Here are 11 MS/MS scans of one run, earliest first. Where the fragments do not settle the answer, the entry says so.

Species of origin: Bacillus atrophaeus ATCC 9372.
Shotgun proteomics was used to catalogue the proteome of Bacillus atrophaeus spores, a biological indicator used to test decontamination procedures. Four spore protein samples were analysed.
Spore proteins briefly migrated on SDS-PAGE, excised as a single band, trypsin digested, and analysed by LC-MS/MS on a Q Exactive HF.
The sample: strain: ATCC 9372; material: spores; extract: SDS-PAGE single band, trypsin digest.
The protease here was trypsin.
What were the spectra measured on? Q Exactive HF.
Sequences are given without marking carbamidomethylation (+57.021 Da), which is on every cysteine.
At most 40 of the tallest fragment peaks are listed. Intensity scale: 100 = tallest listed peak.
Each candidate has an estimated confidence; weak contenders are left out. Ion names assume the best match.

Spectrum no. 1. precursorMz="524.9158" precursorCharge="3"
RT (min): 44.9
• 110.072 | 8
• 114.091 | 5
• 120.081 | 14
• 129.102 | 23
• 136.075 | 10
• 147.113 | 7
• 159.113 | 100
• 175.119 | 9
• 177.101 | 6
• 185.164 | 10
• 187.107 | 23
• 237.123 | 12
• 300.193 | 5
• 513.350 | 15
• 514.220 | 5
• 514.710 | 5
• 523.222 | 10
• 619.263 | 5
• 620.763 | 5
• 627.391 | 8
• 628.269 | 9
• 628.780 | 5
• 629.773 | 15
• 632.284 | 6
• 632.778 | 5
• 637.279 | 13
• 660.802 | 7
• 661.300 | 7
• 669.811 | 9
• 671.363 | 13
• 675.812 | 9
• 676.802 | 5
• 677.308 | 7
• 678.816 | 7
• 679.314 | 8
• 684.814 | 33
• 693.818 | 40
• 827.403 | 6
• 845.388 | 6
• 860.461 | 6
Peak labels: {"159.11": "a2", "693.82": "y11++", "684.81": "y11-H2O++", "129.10": "y1-H2O", "187.11": "b2", "637.28": "y10++", "136.08": "imm Y", "523.22": "y8++", "628.27": "y10-H2O++", "147.11": "y1", "632.28": "b11++", "514.71": "y8-NH3++", "514.22": "y8-H2O++", "300.19": "b3"}
Candidate: SVLIDRDQSPNYK with a calcium ion in place of two protons (+37.947 Da); the site is not settled (weak)

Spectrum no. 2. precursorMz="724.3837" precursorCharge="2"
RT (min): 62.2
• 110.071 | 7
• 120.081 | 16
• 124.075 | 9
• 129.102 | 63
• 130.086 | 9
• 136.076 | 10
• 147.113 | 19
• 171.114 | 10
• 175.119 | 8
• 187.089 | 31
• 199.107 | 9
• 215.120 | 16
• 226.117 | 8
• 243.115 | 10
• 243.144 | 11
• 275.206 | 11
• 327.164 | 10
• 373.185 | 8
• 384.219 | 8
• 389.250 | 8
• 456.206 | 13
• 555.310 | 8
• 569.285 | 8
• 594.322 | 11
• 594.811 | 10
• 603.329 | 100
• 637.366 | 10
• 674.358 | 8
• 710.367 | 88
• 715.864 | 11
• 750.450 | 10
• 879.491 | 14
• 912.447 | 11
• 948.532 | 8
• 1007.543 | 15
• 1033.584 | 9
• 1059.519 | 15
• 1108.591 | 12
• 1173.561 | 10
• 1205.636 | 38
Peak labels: no assignments
Candidate: unassigned

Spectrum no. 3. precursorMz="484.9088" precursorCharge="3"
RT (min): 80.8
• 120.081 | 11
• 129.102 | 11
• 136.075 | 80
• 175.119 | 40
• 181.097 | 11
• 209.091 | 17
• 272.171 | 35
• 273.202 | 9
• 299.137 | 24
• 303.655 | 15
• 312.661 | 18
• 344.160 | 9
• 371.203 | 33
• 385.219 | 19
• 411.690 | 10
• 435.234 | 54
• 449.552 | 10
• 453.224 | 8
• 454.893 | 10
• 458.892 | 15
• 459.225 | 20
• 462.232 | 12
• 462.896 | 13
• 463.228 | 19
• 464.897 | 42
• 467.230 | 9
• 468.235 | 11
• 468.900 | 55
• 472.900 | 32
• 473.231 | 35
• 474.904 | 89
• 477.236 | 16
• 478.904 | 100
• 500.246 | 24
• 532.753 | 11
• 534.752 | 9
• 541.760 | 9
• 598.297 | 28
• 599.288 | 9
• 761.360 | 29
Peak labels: no assignments
Candidate: no reliable match

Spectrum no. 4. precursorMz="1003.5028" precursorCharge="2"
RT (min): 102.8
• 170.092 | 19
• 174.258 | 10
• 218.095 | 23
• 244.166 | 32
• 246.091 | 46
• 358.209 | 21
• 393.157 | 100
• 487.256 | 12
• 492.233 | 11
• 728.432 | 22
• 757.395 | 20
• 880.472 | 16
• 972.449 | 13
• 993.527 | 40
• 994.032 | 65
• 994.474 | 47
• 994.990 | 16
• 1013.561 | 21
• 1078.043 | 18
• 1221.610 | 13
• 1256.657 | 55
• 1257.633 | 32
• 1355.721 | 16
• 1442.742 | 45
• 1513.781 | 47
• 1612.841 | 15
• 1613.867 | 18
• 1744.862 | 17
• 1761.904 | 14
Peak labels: {"393.16": "b3", "1256.66": "y11", "994.47": "precursor-NH3++", "1513.78": "y14", "246.09": "b2", "1442.74": "y13", "244.17": "y2", "218.10": "a2", "728.43": "y6", "358.21": "y3", "1013.56": "y9", "757.40": "y14++", "880.47": "y16++", "1355.72": "y12", "1612.84": "y15", "487.26": "y4", "492.23": "b4"}
Candidate: NMFVASVNEGLDKLENPK via the M+1 peak (strong)
Molecular formula: C87H141N23O29S
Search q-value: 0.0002
Protein: Modulator of liaIHGFSR (YvqIHGFEC) operon expression (BATR1942_14480, A0ABM5M0V8)

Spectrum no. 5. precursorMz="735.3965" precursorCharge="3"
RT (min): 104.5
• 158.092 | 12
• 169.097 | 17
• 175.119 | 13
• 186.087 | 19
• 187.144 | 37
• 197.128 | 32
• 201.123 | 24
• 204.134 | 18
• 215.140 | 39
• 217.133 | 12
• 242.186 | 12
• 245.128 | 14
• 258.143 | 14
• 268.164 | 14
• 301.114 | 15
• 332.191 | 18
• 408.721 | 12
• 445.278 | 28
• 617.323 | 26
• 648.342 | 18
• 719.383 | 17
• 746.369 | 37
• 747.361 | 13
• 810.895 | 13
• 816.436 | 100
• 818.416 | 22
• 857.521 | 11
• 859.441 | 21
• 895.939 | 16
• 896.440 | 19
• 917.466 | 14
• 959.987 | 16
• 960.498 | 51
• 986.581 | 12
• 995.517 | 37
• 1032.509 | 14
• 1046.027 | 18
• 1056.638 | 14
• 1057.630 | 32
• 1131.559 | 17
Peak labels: {"960.50": "y10", "215.14": "b2", "187.14": "a2", "746.37": "y8", "995.52": "y20++", "197.13": "b2-H2O", "445.28": "y5", "617.32": "y7", "859.44": "y9", "186.09": "int(GAG)", "1046.03": "y21++", "332.19": "y4", "204.13": "y2", "1131.56": "b11", "959.99": "y19++", "258.14": "y3-NH3", "268.16": "b3-H2O", "917.47": "b9", "1032.51": "b10"}
Candidate: LTASFSRPGDVLTLEGDLGAGK (strong)
Molecular formula: C96H158N26O33
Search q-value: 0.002
Protein: tRNA threonylcarbamoyladenosine biosynthesis protein TsaE (BATR1942_00475, A0ABM5LTM3)

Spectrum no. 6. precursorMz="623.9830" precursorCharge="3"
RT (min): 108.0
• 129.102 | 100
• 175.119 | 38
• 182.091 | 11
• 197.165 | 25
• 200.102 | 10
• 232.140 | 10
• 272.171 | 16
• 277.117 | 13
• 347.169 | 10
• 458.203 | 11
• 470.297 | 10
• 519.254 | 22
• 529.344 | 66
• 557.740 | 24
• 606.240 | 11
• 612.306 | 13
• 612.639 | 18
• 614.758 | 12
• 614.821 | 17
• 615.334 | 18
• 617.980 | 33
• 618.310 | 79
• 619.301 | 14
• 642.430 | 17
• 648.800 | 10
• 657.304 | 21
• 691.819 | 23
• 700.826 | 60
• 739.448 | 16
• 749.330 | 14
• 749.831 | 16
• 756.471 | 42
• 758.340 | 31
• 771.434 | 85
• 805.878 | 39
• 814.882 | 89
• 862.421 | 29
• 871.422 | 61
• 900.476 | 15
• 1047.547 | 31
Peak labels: {"814.88": "y15++", "618.31": "precursor-NH3+++", "529.34": "y5", "871.42": "y16++", "700.83": "y13++", "756.47": "y7", "805.88": "y15-H2O++", "175.12": "y1", "617.98": "precursor-H2O+++", "758.34": "y14++", "862.42": "y16-H2O++", "557.74": "b10++", "691.82": "y13-H2O++", "642.43": "y6", "749.83": "y14-NH3++", "739.45": "y7-NH3", "749.33": "y14-H2O++", "619.30": "y12++", "614.76": "b11++", "470.30": "b4"}
Candidate: KLLDYAEAGDNIGALLR + a calcium ion in place of two protons (+37.947 Da) (site open) (strong)
Protein: Elongation factor Tu (tuf, A0ABN3ZL50)

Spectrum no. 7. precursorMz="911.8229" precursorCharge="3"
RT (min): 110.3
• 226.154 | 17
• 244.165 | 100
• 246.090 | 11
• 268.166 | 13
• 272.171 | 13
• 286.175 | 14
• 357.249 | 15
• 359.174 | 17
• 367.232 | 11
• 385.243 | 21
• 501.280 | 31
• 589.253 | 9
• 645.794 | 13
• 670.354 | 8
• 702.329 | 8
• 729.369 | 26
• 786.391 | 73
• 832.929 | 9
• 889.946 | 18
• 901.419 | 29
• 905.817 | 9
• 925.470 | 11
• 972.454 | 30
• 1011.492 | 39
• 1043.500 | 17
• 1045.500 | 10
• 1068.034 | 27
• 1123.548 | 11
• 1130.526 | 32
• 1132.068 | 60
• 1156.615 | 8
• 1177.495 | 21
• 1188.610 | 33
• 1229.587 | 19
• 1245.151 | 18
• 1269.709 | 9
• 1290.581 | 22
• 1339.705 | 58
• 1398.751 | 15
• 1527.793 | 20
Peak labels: {"244.17": "y2", "1132.07": "b20++", "1011.49": "b18++", "1188.61": "b21++", "1068.03": "b19++", "1527.79": "b13", "889.95": "b15++", "1245.15": "b22++", "226.15": "y2-H2O", "357.25": "y3", "1398.75": "b12", "925.47": "b16++", "1123.55": "b20-NH3++", "905.82": "precursor-NH3+++", "832.93": "b14++", "1269.71": "b11", "1156.62": "b10"}
Candidate: STDVLEIRELLEEHNAGDIQIIPK via the M+1 peak (very strong)
Molecular formula: C119H198N32O41
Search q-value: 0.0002
Protein: Pyruvate kinase (BATR1942_12375, A0ABM5M011)

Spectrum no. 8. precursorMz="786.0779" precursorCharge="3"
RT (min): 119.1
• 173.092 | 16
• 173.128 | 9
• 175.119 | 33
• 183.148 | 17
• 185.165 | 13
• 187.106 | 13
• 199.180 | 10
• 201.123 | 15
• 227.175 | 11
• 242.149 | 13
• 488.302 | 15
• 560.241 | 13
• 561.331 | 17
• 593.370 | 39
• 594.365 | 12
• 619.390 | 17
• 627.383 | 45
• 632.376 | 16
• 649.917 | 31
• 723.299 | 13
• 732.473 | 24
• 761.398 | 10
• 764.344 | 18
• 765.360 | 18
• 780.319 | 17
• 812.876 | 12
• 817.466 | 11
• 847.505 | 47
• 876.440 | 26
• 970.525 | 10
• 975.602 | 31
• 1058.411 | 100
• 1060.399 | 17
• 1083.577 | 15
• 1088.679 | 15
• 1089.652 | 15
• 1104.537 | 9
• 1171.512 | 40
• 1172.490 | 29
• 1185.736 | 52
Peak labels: {"1058.41": "b9", "1185.74": "y10", "847.51": "y7", "1171.51": "b10", "593.37": "y10++", "175.12": "y1", "649.92": "y11++", "975.60": "y8", "732.47": "y6", "780.32": "b7", "619.39": "y5", "1088.68": "y9", "488.30": "y8++", "723.30": "b6", "560.24": "b5", "812.88": "b14++", "227.18": "int(LI)", "817.47": "y14++", "199.18": "int(LI-CO)"}
Candidate: M(ox)TSE(-h2o)LYGYDLPLKDIALIFR (very weak); else M(ox)TS(-h2o)ELYGYDLPLKDIALIFR (very weak); else M(ox)T(-h2o)SELYGYDLPLKDIALIFR (very weak)
The site of the modification is ambiguous.
Protein: 6-phosphogluconate dehydrogenase, decarboxylating (BATR1942_18025, A0ABN3ZG45)

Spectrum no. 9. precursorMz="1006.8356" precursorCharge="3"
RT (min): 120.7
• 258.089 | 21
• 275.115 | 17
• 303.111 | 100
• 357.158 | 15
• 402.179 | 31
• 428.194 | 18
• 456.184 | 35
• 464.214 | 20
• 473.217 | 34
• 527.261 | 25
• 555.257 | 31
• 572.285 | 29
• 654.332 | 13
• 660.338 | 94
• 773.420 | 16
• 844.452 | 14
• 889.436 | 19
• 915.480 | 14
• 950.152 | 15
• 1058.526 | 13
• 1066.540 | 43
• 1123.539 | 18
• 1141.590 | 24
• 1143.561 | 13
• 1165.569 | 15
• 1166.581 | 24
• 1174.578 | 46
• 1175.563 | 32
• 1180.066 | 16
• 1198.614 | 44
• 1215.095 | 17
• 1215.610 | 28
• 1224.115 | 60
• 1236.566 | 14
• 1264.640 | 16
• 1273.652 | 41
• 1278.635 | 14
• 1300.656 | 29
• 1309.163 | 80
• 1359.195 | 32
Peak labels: {"303.11": "b3", "660.34": "y6", "1309.16": "y27++", "1224.12": "y25++", "1174.58": "y24++", "1066.54": "y22++", "1273.65": "y26++", "456.18": "b5-NH3", "473.22": "b5", "402.18": "b4", "555.26": "b6-NH3", "572.29": "b6", "1300.66": "y27-NH3++", "1215.61": "b13", "464.21": "y4", "275.12": "a3", "1215.10": "y25-H2O++", "773.42": "y7", "1264.64": "y26-H2O++", "1165.57": "y24-H2O++", "1236.57": "y12", "844.45": "y8", "654.33": "b7-NH3"}
Candidate: GNMVAVVTDGTAVLGLGNIGPEAALPVMEGK plus a calcium ion in place of two protons (+37.947 Da), site not determined (weak)

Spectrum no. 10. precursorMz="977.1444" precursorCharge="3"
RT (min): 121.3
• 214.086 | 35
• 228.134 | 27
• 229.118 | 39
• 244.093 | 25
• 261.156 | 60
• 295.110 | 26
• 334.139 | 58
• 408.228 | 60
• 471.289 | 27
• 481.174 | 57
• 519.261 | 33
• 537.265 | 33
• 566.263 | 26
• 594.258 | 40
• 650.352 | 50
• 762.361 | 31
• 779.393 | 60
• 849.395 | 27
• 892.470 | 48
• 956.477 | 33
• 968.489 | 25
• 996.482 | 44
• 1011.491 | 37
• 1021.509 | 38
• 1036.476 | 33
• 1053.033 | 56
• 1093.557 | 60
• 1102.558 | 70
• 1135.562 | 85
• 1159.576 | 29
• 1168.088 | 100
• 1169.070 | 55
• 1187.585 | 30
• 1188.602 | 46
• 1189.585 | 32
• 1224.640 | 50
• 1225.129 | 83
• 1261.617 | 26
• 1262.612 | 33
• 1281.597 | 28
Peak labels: {"1168.09": "y19++", "1135.56": "y9", "1102.56": "y18++", "779.39": "y6", "261.16": "y2", "1093.56": "b9", "408.23": "y3", "334.14": "b3", "481.17": "b4", "1053.03": "y17++", "650.35": "y5", "1224.64": "y20++", "892.47": "y7", "996.48": "y16++", "594.26": "b5", "1021.51": "y8", "519.26": "y4-H2O", "537.27": "y4", "762.36": "y6-NH3", "1187.59": "b20-H2O++", "1159.58": "y19-NH3++", "228.13": "int(LN)", "566.26": "a5", "295.11": "int(FM(ox))", "244.09": "int(NE)"}
Candidate: ADFM(ox)LMVLRPTMEELNEIELEFNK via the M+1 peak (very strong)
Molecular formula: C129H206N30O41S3
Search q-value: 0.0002
Protein: Coproheme decarboxylase (chdC, A0ABN3ZEB8)

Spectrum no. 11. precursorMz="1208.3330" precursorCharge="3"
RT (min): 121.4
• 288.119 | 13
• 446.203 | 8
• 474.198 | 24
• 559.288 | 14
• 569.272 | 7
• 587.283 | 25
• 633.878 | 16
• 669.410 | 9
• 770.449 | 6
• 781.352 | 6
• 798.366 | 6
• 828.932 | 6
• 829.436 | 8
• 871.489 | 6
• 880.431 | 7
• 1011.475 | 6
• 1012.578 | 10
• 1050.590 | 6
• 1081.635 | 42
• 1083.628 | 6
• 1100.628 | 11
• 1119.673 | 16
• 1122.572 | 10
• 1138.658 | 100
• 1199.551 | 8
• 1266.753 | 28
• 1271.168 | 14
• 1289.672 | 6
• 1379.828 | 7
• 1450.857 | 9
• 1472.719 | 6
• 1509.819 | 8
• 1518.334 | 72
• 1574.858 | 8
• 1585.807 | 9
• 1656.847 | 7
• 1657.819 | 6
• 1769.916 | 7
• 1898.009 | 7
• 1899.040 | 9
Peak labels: {"1138.66": "y12", "1518.33": "y28++", "1081.64": "y11", "1266.75": "y13", "587.28": "b5", "474.20": "b4", "1119.67": "y21++", "633.88": "y13++", "1271.17": "b22++", "559.29": "a5", "288.12": "b3", "1122.57": "b10-H2O", "669.41": "y7", "1450.86": "y15", "1509.82": "y28-NH3++", "446.20": "a4", "1379.83": "y14", "569.27": "b5-H2O", "770.45": "y8", "871.49": "y9", "781.35": "b7-NH3", "798.37": "b7"}
Candidate: TGEWLPNQTLEDIREYLIAIKGPLTTPIGGGIR via the M+1 peak (strong)
Molecular formula: C164H265N43O49
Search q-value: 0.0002
Protein: Isocitrate dehydrogenase [NADP] (BATR1942_12350, A0ABM5M049)